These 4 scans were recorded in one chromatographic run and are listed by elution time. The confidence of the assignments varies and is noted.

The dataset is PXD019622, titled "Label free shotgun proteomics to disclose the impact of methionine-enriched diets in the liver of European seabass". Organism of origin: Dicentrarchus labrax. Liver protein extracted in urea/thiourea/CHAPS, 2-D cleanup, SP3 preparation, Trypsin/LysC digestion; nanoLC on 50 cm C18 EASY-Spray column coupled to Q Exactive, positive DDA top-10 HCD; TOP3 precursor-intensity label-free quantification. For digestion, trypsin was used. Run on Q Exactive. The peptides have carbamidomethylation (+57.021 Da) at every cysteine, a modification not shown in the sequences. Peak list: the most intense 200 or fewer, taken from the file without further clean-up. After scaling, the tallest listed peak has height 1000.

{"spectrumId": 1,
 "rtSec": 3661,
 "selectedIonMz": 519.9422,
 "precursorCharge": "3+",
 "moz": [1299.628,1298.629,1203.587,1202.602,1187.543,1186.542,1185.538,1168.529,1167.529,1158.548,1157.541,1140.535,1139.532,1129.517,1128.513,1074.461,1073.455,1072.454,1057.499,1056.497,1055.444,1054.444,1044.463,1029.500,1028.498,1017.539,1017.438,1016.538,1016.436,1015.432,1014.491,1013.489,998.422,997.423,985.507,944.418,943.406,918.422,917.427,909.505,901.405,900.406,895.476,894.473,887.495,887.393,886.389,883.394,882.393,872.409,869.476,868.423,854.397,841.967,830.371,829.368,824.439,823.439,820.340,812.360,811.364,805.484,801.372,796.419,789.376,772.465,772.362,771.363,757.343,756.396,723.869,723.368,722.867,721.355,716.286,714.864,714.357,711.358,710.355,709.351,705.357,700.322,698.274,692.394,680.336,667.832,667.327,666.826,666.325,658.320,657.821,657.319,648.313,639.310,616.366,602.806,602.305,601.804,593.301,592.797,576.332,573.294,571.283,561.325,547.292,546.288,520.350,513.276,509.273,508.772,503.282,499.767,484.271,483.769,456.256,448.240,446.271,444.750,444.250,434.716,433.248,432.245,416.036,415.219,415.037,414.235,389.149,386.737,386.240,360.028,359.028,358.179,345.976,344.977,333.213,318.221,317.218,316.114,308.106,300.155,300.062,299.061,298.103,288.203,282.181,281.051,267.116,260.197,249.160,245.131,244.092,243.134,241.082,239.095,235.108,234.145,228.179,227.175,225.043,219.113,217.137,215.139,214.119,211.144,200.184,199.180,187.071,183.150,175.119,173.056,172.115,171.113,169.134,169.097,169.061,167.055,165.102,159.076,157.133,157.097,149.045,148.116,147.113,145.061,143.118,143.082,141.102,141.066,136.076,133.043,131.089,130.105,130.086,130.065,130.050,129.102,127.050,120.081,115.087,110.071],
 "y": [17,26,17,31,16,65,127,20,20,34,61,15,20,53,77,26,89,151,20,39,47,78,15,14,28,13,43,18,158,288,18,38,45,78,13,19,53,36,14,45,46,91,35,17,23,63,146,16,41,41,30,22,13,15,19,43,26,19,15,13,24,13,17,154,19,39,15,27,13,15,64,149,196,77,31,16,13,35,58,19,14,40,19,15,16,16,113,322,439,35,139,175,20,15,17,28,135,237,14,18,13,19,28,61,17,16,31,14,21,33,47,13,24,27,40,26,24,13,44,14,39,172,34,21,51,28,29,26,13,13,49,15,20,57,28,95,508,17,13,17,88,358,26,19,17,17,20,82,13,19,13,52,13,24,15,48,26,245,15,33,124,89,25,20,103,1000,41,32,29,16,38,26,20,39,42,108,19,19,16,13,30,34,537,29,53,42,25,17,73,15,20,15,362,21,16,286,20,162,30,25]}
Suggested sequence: unidentified

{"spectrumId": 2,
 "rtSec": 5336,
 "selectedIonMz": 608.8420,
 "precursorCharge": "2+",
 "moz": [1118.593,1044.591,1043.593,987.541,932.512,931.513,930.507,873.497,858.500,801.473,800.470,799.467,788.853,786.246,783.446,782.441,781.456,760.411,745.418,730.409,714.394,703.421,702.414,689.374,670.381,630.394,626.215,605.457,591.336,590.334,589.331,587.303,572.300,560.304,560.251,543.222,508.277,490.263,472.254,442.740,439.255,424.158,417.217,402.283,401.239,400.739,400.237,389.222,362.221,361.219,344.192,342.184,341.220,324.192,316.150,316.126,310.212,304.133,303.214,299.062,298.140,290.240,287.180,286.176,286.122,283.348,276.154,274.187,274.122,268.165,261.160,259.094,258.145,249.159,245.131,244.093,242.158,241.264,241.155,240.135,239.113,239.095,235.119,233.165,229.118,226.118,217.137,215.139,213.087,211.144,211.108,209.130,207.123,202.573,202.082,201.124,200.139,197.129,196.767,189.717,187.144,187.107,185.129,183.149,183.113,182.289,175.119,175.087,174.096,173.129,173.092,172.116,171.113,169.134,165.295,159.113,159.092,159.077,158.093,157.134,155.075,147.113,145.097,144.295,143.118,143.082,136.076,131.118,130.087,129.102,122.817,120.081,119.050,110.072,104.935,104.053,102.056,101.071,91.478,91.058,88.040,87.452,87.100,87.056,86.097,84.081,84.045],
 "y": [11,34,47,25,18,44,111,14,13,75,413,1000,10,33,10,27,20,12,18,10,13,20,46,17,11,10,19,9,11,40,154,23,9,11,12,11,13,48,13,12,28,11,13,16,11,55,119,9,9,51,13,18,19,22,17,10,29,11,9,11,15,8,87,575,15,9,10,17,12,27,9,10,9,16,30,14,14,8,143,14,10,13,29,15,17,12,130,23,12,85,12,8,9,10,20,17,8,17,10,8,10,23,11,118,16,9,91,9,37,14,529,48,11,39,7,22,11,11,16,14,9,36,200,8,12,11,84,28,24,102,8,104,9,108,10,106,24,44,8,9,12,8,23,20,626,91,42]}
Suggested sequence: unidentified

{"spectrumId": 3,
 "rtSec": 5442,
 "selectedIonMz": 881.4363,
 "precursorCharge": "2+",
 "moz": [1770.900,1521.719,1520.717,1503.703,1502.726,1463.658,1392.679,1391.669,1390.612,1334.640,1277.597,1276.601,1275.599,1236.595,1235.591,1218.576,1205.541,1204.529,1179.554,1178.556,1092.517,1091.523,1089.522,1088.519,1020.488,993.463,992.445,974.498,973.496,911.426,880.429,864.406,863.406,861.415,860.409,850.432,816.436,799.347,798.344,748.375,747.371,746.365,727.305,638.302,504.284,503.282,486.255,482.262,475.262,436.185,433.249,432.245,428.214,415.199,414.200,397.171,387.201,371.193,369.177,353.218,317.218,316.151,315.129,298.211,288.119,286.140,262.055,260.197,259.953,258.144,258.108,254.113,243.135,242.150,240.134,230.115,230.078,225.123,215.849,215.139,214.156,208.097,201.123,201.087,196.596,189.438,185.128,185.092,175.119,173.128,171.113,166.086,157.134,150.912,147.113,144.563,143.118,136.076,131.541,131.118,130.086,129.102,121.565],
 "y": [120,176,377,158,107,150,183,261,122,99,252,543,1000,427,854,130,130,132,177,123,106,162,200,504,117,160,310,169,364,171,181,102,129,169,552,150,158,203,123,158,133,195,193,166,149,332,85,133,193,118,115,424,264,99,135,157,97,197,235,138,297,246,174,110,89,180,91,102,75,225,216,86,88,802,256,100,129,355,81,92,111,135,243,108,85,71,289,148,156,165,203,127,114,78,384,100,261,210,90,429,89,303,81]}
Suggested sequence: no reliable match

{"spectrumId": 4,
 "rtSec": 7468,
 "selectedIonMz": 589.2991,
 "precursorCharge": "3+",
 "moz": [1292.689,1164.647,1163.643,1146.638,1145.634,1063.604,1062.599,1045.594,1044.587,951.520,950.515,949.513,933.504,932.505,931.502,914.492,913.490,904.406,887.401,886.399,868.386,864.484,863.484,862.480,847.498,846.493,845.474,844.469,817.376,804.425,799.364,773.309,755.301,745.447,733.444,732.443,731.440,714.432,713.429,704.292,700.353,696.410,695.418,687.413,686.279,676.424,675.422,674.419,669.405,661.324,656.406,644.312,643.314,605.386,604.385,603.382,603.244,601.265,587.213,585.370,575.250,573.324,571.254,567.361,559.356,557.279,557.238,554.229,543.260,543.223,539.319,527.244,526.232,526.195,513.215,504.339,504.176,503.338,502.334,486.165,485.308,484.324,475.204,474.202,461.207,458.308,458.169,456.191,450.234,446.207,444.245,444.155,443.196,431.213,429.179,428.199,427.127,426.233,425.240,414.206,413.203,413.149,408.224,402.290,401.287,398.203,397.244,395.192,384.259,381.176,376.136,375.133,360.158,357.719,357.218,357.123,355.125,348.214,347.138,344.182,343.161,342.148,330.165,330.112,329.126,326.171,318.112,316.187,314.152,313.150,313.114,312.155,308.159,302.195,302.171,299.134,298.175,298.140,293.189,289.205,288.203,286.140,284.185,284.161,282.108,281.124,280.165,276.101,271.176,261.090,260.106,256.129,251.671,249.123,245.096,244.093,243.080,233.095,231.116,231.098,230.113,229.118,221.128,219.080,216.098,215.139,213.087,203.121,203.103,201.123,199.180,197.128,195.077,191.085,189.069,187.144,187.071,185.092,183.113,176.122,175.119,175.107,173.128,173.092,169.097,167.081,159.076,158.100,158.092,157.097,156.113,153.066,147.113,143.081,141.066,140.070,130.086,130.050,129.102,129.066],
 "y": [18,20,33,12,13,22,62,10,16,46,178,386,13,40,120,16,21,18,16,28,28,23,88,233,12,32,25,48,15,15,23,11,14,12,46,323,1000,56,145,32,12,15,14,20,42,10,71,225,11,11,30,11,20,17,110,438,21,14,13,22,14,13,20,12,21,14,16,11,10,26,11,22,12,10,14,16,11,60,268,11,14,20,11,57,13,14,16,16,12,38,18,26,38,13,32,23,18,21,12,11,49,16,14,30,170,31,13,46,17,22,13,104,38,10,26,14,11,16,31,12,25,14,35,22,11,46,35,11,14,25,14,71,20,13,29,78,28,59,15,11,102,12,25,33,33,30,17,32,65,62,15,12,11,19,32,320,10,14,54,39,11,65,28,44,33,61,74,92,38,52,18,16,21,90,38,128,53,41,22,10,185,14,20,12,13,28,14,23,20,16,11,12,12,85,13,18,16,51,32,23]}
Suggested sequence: unassigned